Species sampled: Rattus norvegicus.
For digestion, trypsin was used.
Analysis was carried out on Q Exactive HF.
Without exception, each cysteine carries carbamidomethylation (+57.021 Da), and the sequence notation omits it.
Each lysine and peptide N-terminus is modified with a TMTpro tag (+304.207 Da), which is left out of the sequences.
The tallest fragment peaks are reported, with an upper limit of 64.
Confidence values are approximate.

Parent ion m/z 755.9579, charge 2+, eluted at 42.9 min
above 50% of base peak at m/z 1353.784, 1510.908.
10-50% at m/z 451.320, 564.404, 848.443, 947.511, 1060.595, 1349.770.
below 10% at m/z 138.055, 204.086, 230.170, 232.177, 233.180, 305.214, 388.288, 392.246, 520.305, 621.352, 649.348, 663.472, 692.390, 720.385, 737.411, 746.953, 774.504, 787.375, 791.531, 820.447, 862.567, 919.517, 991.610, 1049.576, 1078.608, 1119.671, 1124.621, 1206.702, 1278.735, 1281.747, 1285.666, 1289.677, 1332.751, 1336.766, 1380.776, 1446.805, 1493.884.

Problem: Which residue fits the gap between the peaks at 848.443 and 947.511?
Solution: The two peaks differ by 99.068; this matches valine (V), residue mass 99.068.

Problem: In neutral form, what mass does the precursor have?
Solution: (m/z − 1.00728) × 2 = 1509.901 Da.

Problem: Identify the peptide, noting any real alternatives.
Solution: SQEAQVLK, 99%

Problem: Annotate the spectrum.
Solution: precursor+ at 1510.91; b5+ at 848.44; b6+ at 947.51; y1+ at 451.32; b7+ at 1060.60; y2+ at 564.40; b3+ at 649.35; b4+ at 720.39; y3+ at 663.47; y5+ at 862.57; b1+ at 392.25; y4+ at 791.53; tag ion at 305.21; b2+ at 520.31; a5+ at 820.45; precursor-H2O++ at 746.95; y6+ at 991.61; y7+ at 1119.67; a6+ at 919.52; a3+ at 621.35; y4-NH3+ at 774.50; a4+ at 692.39

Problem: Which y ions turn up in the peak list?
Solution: y1, y2, y3, y4, y5, y6 and y7.